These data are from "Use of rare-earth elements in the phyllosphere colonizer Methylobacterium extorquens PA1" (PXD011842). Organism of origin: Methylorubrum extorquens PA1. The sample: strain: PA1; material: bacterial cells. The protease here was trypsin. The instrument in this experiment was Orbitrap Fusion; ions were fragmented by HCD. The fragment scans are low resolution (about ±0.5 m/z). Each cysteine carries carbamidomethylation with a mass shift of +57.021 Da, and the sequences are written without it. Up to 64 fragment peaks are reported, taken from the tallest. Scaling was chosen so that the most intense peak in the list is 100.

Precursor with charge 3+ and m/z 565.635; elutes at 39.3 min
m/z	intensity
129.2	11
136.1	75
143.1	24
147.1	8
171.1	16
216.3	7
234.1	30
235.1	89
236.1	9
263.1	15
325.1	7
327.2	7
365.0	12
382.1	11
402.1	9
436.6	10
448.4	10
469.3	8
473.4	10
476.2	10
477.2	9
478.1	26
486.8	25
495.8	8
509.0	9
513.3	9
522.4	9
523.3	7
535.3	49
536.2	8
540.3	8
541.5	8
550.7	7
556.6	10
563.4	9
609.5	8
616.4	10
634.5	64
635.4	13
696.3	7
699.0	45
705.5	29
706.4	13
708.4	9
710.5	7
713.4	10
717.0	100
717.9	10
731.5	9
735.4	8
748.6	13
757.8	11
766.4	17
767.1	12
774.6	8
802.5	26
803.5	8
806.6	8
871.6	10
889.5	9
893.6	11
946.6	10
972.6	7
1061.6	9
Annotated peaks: y1 +K at 147.1; y2 +S at 234.1; y5 +GLM at 535.3; y6 +V at 634.5; y7 +A at 705.5; y8 +T at 806.6; y9 +S at 893.6; y15++ at 717.0; b2 +YV at 263.1; b4 +GR at 476.2; b8 at 802.5; b8++ at 402.1; b9 +S at 889.5; b10++ +T at 495.8; b11 +A at 1061.6; b13++ +VG at 609.5; y2-H2O at 216.3; b7-H2O at 713.4; b10-H2O at 972.6; b11-H2O++ at 522.4; a2 at 235.1; y6-H2O or a6 at 616.4; b15++ or b7 at 731.5; immonium Y at 136.1; y5 iso1 at 536.2; y6 iso1 at 635.4; y7 iso1 at 706.4; b8 iso1 at 803.5
Putative peptide: YVGRPASASTAVGLMSK
Match confidence: confident, 99%
Molecular formula: C73H123N21O23S | Monoisotopic mass: 1693.8821 Da | Share of listed intensity explained: 60% | Backbone bonds with an ion: 10 of 16 | Observed mass: 1693.883 Da | Order taken from the database: Y1-V2, G3-R4, P5-A8, L14-M15